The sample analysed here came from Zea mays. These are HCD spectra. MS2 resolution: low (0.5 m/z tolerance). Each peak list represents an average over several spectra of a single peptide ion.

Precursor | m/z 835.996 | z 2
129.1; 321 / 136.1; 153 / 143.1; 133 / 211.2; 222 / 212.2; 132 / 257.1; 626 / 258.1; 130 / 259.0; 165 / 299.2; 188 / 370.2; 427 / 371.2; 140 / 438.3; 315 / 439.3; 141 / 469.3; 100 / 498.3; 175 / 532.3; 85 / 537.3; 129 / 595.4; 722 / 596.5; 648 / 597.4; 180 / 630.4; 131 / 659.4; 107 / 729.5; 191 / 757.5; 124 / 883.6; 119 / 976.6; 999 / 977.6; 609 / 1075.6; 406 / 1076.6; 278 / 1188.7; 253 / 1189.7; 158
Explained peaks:
- b2, 129.1
- immonium Y, 136.1
- b3, 257.1
- b4, 370.2
- b4 M+1, 371.2
- y9, 976.6
- y10, 1075.6
- y10 M+1, 1076.6
- y11, 1188.7
- y11 M+1, 1189.7
Assignment: AGQLLIVPQGYLVATK
Estimated confidence: 0.90
PTMs: none; Calculated mass: 1669.9767 Da; Explained intensity: 44%; Cleavages seen: 6 of 15